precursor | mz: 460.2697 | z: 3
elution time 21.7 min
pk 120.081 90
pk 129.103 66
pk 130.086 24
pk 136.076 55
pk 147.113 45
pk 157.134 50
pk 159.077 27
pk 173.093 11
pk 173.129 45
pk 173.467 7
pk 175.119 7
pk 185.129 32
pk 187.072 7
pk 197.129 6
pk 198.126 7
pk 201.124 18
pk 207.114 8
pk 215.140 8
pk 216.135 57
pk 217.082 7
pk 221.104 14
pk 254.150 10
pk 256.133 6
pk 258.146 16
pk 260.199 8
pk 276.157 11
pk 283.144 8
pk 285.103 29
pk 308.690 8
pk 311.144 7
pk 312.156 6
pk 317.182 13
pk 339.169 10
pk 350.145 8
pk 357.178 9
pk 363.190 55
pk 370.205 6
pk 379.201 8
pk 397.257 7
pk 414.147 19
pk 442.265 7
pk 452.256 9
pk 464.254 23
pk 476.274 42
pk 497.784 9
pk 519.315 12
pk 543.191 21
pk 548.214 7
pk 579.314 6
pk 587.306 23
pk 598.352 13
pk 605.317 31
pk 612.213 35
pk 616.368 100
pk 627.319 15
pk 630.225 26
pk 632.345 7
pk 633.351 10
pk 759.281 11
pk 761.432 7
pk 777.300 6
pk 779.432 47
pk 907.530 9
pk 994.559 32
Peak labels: 147.113 (y1 +K), 260.199 (y2 +I), 519.315 (y5 +GTT), 616.368 (y6 +P), 308.690 (y6^2), 779.432 (y7 +Y), 907.530 (y8 +K), 994.559 (y9 +S), 497.784 (y9^2), 185.129 (b2 +IA), 129.103 (y1-H2O), 130.086 (y1-NH3), 598.352 (y6-H2O), 157.134 (a2), 357.178 (PGTT internal), 379.201 (SKY internal), 136.076 (immonium Y)
Possible peptides:
1. IATVSKYPGTTIK: firm
Modified residues: none; Elemental formula: C63H107N15O19; Theoretical neutral mass: 1377.7868 Da; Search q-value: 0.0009; Source protein: Ribosome biogenesis GTPase YqeH (yqeH, D5RCM8); Position in protein: 184-196; Measured neutral mass: 1377.787 Da

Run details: In terms of species, the sample is from Fusobacterium nucleatum subsp. nucleatum ATCC 23726. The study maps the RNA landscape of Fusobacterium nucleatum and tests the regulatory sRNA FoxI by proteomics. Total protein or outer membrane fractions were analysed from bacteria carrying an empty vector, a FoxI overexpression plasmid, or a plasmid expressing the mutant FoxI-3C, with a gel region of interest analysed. The sample: strain: ATCC 23726. Protease: trypsin. Instrument used: Orbitrap Fusion. Fragmentation used: HCD.